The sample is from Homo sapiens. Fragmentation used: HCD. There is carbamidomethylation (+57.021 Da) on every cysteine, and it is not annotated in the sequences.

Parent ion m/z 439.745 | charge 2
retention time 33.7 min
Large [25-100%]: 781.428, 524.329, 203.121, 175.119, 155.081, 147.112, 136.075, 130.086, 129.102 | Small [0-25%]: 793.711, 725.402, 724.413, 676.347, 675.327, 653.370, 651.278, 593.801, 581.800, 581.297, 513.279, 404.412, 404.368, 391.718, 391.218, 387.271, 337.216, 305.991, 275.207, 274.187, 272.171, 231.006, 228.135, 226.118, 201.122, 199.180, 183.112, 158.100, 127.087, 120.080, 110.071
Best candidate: PGAEHIVR 99%
Modified residues: none
Calculated monoisotopic mass: 877.4770 Da
Share of listed intensity explained: 41%
Protein match: Neural cell adhesion molecule L1-like protein (CHL1, O00533)
Neutral mass: 877.475 Da
Order not fixed by the main ion series: none
Explained peaks:
mz,ion
110.071,Imm-H
127.087,a2
155.081,b2
175.119,y1
226.118,b3
274.187,y2
387.271,y3
391.218,y7²⁺
524.329,y4
653.370,y5
724.413,y6
781.428,y7